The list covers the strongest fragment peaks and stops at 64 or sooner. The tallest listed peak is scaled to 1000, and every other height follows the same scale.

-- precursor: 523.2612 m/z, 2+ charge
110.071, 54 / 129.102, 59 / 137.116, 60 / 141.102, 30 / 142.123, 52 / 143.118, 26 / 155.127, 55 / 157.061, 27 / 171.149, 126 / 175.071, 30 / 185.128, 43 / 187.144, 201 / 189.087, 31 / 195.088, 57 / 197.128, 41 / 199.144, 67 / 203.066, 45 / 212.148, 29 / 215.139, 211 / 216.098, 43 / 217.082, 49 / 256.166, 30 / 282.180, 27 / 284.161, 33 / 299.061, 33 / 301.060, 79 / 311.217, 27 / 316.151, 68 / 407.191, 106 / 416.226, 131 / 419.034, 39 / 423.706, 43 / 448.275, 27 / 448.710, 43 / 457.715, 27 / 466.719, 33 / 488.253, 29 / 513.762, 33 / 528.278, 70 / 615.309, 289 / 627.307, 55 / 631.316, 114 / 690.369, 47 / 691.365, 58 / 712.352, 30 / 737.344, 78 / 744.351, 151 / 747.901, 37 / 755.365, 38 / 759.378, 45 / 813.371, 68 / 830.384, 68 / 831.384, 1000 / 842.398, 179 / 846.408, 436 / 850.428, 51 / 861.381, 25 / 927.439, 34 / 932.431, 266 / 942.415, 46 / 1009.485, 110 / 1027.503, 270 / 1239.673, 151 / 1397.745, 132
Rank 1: LTSESTNQR[+10.0083] 0.99
Mods: a heavy SILAC label on R9
Molecular formula: C34[13C]6H70N10[15N]4O18
Precursor error: +0.3 ppm
Cleavages seen: 6 of 8
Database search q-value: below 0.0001
Organism: Homo sapiens
Measured neutral mass: 1044.508 Da
Order taken from the database: T6-Q8
Marked peaks: y1 (185.128); a2 (187.144); int. TS (189.087); b2-18 (197.128); b2 (215.139); int. TN (216.098); int. SE (217.082); b3-18 (284.161); y7-18^2 (407.191); y8-18^2 (457.715); y8^2 (466.719); y4 (528.278); y5 (615.309); y6 (744.351); y7-18 (813.371); y7 (831.384); y8 (932.431)

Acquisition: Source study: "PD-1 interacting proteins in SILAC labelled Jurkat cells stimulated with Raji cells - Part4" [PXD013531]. Sample organism: Homo sapiens. The sample: strain: Jurkat T cells with heavy-labelled Raji B cells; material: PD-1-OST affinity-purified complexes from cell lysate; extract: Strep-Tactin affinity purification. Enzyme used for proteolysis: trypsin. Data were collected on Orbitrap Fusion Lumos. Fragments with a clear isotope pattern were recalculated as singly charged ions.